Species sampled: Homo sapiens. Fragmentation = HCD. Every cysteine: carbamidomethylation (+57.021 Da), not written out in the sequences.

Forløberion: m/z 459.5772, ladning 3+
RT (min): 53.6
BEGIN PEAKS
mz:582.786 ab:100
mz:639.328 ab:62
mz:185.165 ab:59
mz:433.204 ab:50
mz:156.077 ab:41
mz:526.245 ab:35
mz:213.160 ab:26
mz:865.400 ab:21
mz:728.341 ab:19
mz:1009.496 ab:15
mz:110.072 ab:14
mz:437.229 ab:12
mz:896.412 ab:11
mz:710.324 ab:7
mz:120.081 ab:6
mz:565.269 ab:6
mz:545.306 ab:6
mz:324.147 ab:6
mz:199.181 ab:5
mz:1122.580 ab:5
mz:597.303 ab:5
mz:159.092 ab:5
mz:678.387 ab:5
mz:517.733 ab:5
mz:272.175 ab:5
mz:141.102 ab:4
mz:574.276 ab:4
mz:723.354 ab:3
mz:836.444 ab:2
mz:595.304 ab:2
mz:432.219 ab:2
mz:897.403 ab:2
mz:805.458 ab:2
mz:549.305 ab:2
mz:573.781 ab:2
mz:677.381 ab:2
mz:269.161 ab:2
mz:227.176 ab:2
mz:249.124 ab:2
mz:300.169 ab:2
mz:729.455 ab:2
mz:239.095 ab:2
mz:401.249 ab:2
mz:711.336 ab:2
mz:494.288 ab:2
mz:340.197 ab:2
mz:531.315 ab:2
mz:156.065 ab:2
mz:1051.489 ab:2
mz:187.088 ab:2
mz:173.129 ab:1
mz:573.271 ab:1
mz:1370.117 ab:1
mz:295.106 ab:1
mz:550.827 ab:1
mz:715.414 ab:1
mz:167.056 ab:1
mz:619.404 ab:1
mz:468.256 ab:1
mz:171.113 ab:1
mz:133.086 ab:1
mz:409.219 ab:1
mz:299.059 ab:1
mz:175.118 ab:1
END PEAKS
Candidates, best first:
  VLLWHMEQAIH: almost certain, 99%
Mass error: +2.0 ppm; Protein's organism: Homo sapiens; Measured neutral mass: 1375.710 Da
Assigned peaks:
BEGIN PEAKS
mz:582.786 ab:100 [y9^2]
mz:639.328 ab:62 [y10^2]
mz:185.165 ab:59 [a2]
mz:433.204 ab:50 [y7^2]
mz:156.077 ab:41 [y1]
mz:526.245 ab:35 [y8^2]
mz:213.160 ab:26 [b2]
mz:865.400 ab:21 [y7]
mz:728.341 ab:19 [y6]
mz:1009.496 ab:15 [?]
mz:110.072 ab:14 [immonium H]
mz:437.229 ab:12 [int LWH]
mz:896.412 ab:11 [?]
mz:710.324 ab:7 [y6-H2O]
mz:120.081 ab:6 [?]
mz:565.269 ab:6 [?]
mz:545.306 ab:6 [?]
mz:324.147 ab:6 [int WH]
mz:199.181 ab:5 [int LL-CO]
mz:1122.580 ab:5 [?]
mz:597.303 ab:5 [y5]
mz:159.092 ab:5 [immonium W]
mz:678.387 ab:5 [?]
mz:517.733 ab:5 [y8-NH3^2]
mz:272.175 ab:5 [int LW-CO]
mz:141.102 ab:4 [?]
mz:574.276 ab:4 [y9-NH3^2]
mz:723.354 ab:3 [?]
mz:836.444 ab:2 [?]
mz:595.304 ab:2 [?]
mz:432.219 ab:2 [?]
mz:897.403 ab:2 [?]
mz:805.458 ab:2 [?]
mz:549.305 ab:2 [?]
mz:573.781 ab:2 [y9-H2O^2]
mz:677.381 ab:2 [?]
mz:269.161 ab:2 [y2]
mz:227.176 ab:2 [int LL]
mz:249.124 ab:2 [?]
mz:300.169 ab:2 [int LW]
mz:729.455 ab:2 [?]
mz:239.095 ab:2 [?]
mz:401.249 ab:2 [?]
mz:711.336 ab:2 [?]
mz:494.288 ab:2 [?]
mz:340.197 ab:2 [y3]
mz:531.315 ab:2 [?]
mz:156.065 ab:2 [?]
mz:1051.489 ab:2 [y8]
mz:187.088 ab:2 [?]
mz:173.129 ab:1 [?]
mz:573.271 ab:1 [?]
mz:1370.117 ab:1 [?]
mz:295.106 ab:1 [?]
mz:550.827 ab:1 [?]
mz:715.414 ab:1 [?]
mz:167.056 ab:1 [?]
mz:619.404 ab:1 [?]
mz:468.256 ab:1 [y4]
mz:171.113 ab:1 [?]
mz:133.086 ab:1 [?]
mz:409.219 ab:1 [?]
mz:299.059 ab:1 [?]
mz:175.118 ab:1 [?]
END PEAKS